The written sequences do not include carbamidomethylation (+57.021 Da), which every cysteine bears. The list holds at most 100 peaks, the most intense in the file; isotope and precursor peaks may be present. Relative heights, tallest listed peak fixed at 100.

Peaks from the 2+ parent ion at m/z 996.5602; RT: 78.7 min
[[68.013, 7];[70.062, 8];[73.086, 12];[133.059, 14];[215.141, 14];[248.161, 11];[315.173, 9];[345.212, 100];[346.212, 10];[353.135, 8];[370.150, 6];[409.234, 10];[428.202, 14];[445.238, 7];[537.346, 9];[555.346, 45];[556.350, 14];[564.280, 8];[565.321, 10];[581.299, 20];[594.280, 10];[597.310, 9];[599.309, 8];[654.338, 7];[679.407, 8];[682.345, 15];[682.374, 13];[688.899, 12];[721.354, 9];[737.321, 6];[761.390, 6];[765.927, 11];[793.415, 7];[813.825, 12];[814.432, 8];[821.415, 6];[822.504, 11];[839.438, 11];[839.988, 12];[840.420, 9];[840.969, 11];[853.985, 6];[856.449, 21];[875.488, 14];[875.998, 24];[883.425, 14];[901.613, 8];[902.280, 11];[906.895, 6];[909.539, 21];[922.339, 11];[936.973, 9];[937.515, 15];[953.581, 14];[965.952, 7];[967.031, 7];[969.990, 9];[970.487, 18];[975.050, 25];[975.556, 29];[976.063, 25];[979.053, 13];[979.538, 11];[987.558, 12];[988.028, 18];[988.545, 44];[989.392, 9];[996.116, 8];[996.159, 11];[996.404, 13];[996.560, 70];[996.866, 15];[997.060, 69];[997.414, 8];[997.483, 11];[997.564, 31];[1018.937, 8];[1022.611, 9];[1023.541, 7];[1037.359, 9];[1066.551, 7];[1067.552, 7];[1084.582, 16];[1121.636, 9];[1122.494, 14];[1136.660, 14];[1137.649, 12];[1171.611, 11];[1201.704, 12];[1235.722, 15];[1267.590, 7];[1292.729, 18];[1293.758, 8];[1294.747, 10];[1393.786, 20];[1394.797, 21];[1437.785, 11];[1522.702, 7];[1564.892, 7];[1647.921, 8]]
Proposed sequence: EIANK[+43.0058]TGVNLSGPIPLPTK
Match probability: 60%
Other candidates: [+43.0058]-EIANKTGVNLSGPIPLPTK (25%)
Protein: Small ribosomal subunit protein uS10 (rps10P, I3R1H4) | Species: Haloferax mediterranei | Neutral mass: 1991.106 Da
Fragment ions, assuming the first: y2 = 248.161; y3 = 345.212; y5 = 555.346; y8 = 822.504; y9 = 909.539; y10 = 1022.611; y11 = 1136.660; y12 = 1235.722; y13 = 1292.729; y14 = 1393.786; y15 = 1564.892; y16^2 = 839.988; y17^2 = 875.488; b5 = 599.309; b8 = 856.449; b9 = 970.487; b14 = 1437.785; b16 = 1647.921; y5-H2O = 537.346; y14-NH3^2 = 688.899; b5-H2O = 581.299; b6-H2O = 682.345; b8-NH3 = 839.438; b10-NH3 = 1066.551; b13-NH3^2 = 654.338; a2 = 215.141; precursor-H2O^2 = 987.558; precursor-NH3^2 = 988.028; precursor^2 = 996.560; immonium P = 70.062; y3+i = 346.212; y5+i = 556.350; y17^2+i = 875.998; precursor^2+i = 997.060; precursor^2+2i = 997.564; b10-NH3+i = 1067.552; y14+i = 1394.797

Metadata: Species sampled: Haloferax mediterranei ATCC 33500. Sample details: strain: R-4 (ATCC 33500); material: membrane fraction (detergent micelles); genotype: wild type; treatment: anaerobic with 50 mM nitrate (denitrifying); time: 6 days anaerobic incubation; medium: 20% salt water with 0.5% yeast extract; extract: Triton X-100 solubilised membrane proteins; method: reversed-phase peptide LC, positive ESI QTOF, Auto MS/MS. Enzyme: trypsin. The experiment used CID for fragmentation.